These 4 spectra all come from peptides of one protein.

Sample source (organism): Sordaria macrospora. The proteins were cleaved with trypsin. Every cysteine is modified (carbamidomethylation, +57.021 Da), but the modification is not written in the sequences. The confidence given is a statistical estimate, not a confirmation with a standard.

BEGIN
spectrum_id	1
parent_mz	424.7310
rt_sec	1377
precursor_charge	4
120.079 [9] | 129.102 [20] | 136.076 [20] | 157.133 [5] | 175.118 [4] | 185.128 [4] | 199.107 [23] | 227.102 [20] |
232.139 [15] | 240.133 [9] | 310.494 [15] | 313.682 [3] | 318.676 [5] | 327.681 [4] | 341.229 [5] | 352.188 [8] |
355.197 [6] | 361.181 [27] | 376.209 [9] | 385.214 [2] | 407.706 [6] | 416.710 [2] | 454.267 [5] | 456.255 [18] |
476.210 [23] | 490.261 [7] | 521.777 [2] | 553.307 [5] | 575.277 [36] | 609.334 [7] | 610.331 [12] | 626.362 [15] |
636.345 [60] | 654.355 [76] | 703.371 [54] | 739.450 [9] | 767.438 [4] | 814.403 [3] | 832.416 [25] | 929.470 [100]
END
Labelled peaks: y8 929.470, b6 654.355, b6-H2O 636.345, y6 703.371, y5 575.277, y3 361.181, y7 832.416, internal-PT 199.107, y4 476.210, internal-PE 227.102, b4 456.255, a6 626.362, y8+++ 310.494, y2 232.139, y6++ 352.188, internal-PEK 355.197, y7-H2O++ 407.706, internal-PEKV 454.267, a2 157.133, b3 341.229, b5 553.307, b6-H2O++ 318.676, b6++ 327.681, b2 185.128, b7 767.438, y1 175.118, y7-H2O 814.403, y9++ 521.777, y7++ 416.710
Ranked matches:
  ALRDPTIPEKVDEGR [near certain]

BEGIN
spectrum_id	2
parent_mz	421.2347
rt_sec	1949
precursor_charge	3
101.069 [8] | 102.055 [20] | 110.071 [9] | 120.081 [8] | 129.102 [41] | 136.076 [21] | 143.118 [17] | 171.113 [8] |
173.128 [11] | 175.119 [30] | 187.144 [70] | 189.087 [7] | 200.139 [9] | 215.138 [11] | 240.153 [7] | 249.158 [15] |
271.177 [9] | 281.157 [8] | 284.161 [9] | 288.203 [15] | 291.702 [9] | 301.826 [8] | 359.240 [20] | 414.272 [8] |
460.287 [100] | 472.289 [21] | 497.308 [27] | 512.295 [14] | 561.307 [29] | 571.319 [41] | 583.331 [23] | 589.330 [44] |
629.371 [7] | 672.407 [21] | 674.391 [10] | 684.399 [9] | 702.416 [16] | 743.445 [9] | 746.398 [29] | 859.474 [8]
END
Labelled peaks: a2 187.144, y1 175.119, y6 746.398, y5 583.331, immonium Y 136.076, y2 288.203, y4 512.295, b2 215.138, immonium H 110.071, y2-NH3 271.177, y7 859.474
Ranked matches:
  TITSLYASHLR [near certain]

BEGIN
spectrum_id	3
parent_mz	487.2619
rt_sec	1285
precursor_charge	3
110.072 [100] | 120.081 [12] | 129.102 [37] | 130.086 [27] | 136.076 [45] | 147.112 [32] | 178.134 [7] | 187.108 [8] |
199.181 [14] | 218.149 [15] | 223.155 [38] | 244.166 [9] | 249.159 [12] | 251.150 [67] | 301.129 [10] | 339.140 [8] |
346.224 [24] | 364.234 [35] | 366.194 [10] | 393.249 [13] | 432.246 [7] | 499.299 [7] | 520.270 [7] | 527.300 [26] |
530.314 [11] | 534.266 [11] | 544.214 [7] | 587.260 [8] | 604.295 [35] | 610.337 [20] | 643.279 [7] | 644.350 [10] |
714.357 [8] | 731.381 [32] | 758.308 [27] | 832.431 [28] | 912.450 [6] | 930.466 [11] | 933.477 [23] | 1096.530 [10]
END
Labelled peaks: immonium H 110.072, b2 251.150, immonium Y 136.076, a2 223.155, y1-H2O 129.102, b3 364.234, y1 147.112, y6 731.381, y7 832.431, y1-NH3 130.086, b4 527.300, b3-H2O 346.224, y8 933.477, b5-H2O 610.337, y3 393.249, immonium F 120.081, b8 930.466, b9++ 534.266, y9 1096.530, y5 644.350, y6++ 366.194, internal-SNH 339.140, y6-NH3 714.357, a4 499.299, b8-H2O 912.450
Ranked matches:
  HLIYTTSNHFVK [near certain]

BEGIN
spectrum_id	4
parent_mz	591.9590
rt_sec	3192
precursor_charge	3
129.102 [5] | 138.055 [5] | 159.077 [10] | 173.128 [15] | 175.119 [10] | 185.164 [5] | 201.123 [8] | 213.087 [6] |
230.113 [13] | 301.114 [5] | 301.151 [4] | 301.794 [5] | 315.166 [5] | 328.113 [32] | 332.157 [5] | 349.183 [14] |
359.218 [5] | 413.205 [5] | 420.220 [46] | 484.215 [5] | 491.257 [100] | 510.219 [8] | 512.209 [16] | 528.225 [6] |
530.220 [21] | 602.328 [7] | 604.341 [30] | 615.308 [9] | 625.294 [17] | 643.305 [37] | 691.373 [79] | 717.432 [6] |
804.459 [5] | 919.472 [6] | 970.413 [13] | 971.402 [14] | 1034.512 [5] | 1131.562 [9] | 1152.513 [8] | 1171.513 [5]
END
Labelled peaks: y5 491.257, y7 691.373, y4 420.220, b8 643.305, internal-PDD 328.113, y6 604.341, b7 530.220, b8-H2O 625.294, b7-H2O 512.209, internal-IS-CO 173.128, y3 349.183, b11 970.413, b3 230.113, y1 175.119, b2 159.077, y11 1131.562, a8 615.308, b13-H2O 1152.513, internal-IS 201.123, internal-PD 213.087, y10 1034.512, internal-AGGD 301.114, y3-NH3 332.157, y8 804.459, b4 301.151
Ranked matches:
  TGAAGGDIPDDISIAASSR [near certain]

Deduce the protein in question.
Elongator complex protein 1 (SMACR_06237, A0A8S8ZUJ7).

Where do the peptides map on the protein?
ALRDPTIPEKVDEGR (209-223), HLIYTTSNHFVK (639-650), TITSLYASHLR (976-986), TGAAGGDIPDDISIAASSR (1155-1173).

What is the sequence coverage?
They cover 57 of 1347 residues (4%).